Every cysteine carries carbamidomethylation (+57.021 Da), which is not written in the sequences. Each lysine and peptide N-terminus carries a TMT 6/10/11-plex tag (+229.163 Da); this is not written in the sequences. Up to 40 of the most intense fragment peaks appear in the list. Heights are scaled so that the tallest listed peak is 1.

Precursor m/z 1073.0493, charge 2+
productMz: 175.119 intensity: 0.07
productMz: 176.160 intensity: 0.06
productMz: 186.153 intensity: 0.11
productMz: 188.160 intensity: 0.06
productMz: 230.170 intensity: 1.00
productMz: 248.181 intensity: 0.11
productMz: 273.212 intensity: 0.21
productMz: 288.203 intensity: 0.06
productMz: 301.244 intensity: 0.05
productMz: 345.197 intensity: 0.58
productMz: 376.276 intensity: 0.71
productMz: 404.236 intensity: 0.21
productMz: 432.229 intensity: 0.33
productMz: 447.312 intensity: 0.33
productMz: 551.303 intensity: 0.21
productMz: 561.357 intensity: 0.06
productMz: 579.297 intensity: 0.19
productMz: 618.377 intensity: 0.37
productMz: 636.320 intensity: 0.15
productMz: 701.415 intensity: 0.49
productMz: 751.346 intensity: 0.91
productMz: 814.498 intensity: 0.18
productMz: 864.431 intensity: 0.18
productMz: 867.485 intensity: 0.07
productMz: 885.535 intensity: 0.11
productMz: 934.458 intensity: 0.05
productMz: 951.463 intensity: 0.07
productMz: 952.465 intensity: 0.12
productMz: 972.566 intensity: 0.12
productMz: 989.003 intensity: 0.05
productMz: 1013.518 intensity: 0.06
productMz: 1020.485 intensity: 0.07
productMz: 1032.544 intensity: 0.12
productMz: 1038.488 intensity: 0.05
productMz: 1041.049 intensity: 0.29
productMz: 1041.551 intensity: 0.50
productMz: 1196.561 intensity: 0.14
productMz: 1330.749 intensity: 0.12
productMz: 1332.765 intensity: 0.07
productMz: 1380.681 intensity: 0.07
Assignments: {"y_1": 376.276, "y_2": 447.312, "y_3": 561.357, "y_4": 618.377, "b_1": 345.197, "b_2": 432.229, "b_3": 579.297, "b_4": 636.320, "b_5": 751.346, "b_6": 864.431, "b_7": 951.463, "b_8": 1038.488, "b_10": 1196.561, "b_12": 1380.681, "y_5-CH4SO": 701.415, "y_6-CH4SO": 814.498, "y_7-CH4SO": 885.535, "y_8-CH4SO": 972.566, "y_12-CH4SO": 1330.749, "b_8-H2O": 1020.485, "a_2": 404.236, "a_3": 551.303, "precursor-CH4SO^2+": 1041.049, "tag ion": 230.170, "precursor-CH4SO^2+ iso1": 1041.551}
Leading candidate: DSFGDLSSASAIM[Oxidation]GNAK - near certain
Calculated mass: 2144.0825 Da | Cleavages seen: 14 of 16 | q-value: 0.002 | Order taken from the database: A9-S10, A11-I12

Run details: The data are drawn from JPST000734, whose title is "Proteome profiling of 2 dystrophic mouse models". Taxon: Mus musculus. Sample conditions: strain: C57BL/6 background; material: tibialis anterior muscle; health: mixed: healthy and Duchenne muscular dystrophy models; time: 80 weeks of age; multiplexed genotypes: wild type, mdx, mdx52 (3 mice each); fraction: IEF fraction 20. Enzyme: trypsin. The measurements used Q Exactive as the mass spectrometer and HCD for fragmentation.